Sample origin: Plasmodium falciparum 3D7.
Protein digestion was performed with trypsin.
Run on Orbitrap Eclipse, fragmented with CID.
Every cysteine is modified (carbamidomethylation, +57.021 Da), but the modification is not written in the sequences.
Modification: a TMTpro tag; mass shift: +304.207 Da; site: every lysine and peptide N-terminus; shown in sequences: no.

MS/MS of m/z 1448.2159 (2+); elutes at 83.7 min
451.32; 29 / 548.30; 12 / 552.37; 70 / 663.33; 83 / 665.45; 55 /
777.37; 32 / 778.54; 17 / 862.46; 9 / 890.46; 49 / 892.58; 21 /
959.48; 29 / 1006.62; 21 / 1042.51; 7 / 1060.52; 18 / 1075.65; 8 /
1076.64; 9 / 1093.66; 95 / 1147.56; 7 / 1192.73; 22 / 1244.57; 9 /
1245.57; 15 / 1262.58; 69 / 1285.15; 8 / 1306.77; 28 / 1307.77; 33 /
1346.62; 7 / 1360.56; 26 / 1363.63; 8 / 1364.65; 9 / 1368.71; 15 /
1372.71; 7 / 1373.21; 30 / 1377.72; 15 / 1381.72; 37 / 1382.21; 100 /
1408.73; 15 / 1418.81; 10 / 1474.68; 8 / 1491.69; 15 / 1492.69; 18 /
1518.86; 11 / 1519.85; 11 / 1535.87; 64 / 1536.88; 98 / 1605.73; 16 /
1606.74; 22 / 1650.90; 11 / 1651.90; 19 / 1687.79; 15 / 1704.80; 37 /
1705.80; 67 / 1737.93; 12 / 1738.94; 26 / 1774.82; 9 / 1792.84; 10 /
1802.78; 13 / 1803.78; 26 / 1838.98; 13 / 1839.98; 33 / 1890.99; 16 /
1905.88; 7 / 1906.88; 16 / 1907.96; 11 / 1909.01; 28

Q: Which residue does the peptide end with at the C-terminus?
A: That is lysine (K).

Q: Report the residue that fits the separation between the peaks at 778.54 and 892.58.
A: It works out to 114.04, which fits asparagine (N) (residue mass 114.04).

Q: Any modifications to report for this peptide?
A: Yes, namely phosphorylation on S6.

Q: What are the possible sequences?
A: NEDNIS[Phospho]TSDTQNVSNNIITK 95%

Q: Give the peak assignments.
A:
451.32 y1
548.30 b2
552.37 y2
663.33 b3
665.45 y3
777.37 b4
778.54 y4
862.46 a5
890.46 b5
892.58 y5
959.48 b6-H3PO4
1006.62 y6
1060.52 b7-H3PO4
1075.65 y7-H2O
1076.64 y7-NH3
1093.66 y7
1147.56 b8-H3PO4
1192.73 y8
1262.58 b9-H3PO4
1306.77 y9
1307.77 y9 isotope
1360.56 b9
1363.63 b10-H3PO4
1491.69 b11-H3PO4
1492.69 b11-H3PO4 isotope
1518.86 y11-NH3
1519.85 y11-NH3 isotope
1535.87 y11
1536.88 y11 isotope
1605.73 b12-H3PO4
1606.74 b12-H3PO4 isotope
1650.90 y12
1651.90 y12 isotope
1704.80 b13-H3PO4
1705.80 b13-H3PO4 isotope
1737.93 y13
1738.94 y13 isotope
1802.78 b13
1803.78 b13 isotope
1838.98 y14
1905.88 b15-H3PO4
1906.88 b15-H3PO4 isotope

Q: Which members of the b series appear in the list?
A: b2, b3, b4, b5, b9 and b13.

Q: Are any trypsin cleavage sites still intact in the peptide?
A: No, none.